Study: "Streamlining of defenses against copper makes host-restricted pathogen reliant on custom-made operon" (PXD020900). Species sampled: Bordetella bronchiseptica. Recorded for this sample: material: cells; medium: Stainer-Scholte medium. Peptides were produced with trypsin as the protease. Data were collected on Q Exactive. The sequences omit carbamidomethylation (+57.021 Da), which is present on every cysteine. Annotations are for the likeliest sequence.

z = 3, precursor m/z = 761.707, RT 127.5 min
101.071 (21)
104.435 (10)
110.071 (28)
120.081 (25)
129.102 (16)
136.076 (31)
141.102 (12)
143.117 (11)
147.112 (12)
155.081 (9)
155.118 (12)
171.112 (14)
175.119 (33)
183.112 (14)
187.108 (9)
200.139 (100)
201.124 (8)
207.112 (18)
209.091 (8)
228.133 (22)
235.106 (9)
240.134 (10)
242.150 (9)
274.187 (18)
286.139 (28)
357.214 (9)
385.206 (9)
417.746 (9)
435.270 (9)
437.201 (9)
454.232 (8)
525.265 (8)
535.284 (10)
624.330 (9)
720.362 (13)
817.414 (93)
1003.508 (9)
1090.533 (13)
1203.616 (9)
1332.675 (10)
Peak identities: 175.12 is y1, 535.28 is y5, 720.36 is y7, 817.41 is y8, 1003.51 is y10, 1090.53 is y11, 1203.62 is y12, 228.13 is b2, 200.14 is a2, 155.08 is int PG, 183.11 is int LS-H2O, 187.11 is int SV, 201.12 is int LS, 242.15 is int IQ, 101.07 is immonium Q, 110.07 is immonium H
Best candidate: NIQDMGGHVQLSSVPGQGTTTR (prob. 0.90)
PTMs: none; Molecular formula: C93H155N31O34S; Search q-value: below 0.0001; Source protein: Chemotaxis protein CheA (cheA, A0ABR4REV2); Species: Bordetella bronchiseptica; Precursor neutral mass: 2282.099 Da; Residues the ladder does not order: N1-I2, Q3-Q10, S13-V14, G16-Q17, G18-T21